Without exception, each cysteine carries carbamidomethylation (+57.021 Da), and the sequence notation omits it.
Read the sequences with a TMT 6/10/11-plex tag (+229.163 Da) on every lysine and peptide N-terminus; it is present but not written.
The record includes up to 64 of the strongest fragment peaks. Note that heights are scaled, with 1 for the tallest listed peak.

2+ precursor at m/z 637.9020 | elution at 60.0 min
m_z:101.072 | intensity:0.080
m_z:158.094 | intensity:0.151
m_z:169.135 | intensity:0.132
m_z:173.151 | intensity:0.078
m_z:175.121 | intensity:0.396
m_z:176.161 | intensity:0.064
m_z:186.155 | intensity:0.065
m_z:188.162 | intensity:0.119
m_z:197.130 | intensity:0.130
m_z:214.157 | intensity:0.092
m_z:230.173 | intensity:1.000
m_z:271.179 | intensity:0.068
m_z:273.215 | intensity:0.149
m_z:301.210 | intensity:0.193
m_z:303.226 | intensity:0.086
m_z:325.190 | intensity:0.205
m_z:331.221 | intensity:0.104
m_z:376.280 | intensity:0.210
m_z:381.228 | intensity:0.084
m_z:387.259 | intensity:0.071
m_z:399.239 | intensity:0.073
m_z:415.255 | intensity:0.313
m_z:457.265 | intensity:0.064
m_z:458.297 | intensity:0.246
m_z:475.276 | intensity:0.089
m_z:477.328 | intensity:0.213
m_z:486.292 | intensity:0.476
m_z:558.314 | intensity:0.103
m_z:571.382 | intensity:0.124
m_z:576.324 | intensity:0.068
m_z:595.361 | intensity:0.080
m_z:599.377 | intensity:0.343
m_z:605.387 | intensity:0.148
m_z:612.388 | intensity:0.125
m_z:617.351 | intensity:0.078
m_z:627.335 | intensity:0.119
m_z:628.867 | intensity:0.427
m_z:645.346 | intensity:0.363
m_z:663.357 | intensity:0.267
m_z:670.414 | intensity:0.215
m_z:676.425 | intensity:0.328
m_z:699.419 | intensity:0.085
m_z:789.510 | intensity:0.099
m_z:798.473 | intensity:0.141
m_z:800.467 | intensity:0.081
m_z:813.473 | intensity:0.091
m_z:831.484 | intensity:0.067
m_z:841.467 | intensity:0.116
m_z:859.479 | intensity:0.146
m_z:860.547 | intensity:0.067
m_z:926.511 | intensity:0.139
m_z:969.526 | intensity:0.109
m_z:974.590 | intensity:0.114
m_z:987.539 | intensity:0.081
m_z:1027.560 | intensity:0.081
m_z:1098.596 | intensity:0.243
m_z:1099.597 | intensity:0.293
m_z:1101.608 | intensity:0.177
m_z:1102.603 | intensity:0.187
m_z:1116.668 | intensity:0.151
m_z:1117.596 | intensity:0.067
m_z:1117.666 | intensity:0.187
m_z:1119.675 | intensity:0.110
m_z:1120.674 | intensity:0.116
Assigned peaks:
  101.072 immonium Q
  230.173 cleaved tag
  273.215 a1
  301.210 b1
  376.280 y1
  387.259 a2
  415.255 b2
  458.297 a3
  477.328 y2
  486.292 b3
  571.382 a4
  599.377 b4
  605.387 y3
  670.414 b5
  676.425 y4
  789.510 y5
  798.473 b6
  860.547 y6
  974.590 y7
Peptide call: ANAIAQTK
Match probability: 99%
Lower-ranked matches: none
Mods: only the fixed ones
Chemical formula: C50[13C]8H101N13[15N]2O16
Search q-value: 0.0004
Neutral mass: 1273.789 Da
Peptide ends: one end was not made by the enzyme

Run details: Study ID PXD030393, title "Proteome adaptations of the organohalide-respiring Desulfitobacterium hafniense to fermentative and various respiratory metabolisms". The sample comes from Desulfitobacterium hafniense DCB-2. The sample: strain: DCB-2; material: cells; extract: OFF-Gel peptide fraction; fraction: 12. Digest: trypsin. Acquired on Orbitrap Fusion Lumos with HCD.